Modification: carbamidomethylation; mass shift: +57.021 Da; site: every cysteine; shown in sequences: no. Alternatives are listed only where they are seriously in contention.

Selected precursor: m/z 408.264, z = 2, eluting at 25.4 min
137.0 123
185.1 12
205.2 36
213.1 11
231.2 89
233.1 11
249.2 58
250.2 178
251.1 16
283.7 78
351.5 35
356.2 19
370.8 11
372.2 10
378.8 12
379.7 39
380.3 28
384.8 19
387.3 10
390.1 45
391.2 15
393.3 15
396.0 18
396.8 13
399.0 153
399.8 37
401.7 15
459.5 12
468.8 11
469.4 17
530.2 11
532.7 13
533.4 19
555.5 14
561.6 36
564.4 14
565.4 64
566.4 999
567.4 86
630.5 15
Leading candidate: LK[Label:13C(6)15N(2)]PIGNR[Label:13C(6)15N(4)]
Posterior probability: 98%
Next best: none in contention
Modified residues: a heavy SILAC label on K2 and a heavy SILAC label on R7 | Calculated monoisotopic mass: 814.5144 Da | Matched intensity: 66% | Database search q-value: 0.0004 | Taxon: Staphylococcus aureus
Fragment matches:
137.0 123 ?
185.1 12 ?
205.2 36 ?
213.1 11 ?
231.2 89 b4^2
233.1 11 ?
249.2 58 ?
250.2 178 b2
251.1 16 ?
283.7 78 y5^2
351.5 35 ?
356.2 19 ?
370.8 11 ?
372.2 10 ?
378.8 12 ?
379.7 39 ?
380.3 28 ?
384.8 19 ?
387.3 10 ?
390.1 45 ?
391.2 15 ?
393.3 15 ?
396.0 18 ?
396.8 13 ?
399.0 153 prec-H2O^2
399.8 37 ?
401.7 15 ?
459.5 12 ?
468.8 11 ?
469.4 17 ?
530.2 11 ?
532.7 13 ?
533.4 19 ?
555.5 14 ?
561.6 36 ?
564.4 14 ?
565.4 64 ?
566.4 999 y5
567.4 86 y5+i
630.5 15 ?

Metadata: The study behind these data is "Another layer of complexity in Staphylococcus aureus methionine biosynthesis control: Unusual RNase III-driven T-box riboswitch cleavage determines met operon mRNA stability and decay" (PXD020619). The sample derives from Staphylococcus aureus subsp. aureus str. Newman. Digested with trypsin. Fragmentation was done with CID. Fragments were measured at unit resolution, so match them within 0.5 m/z.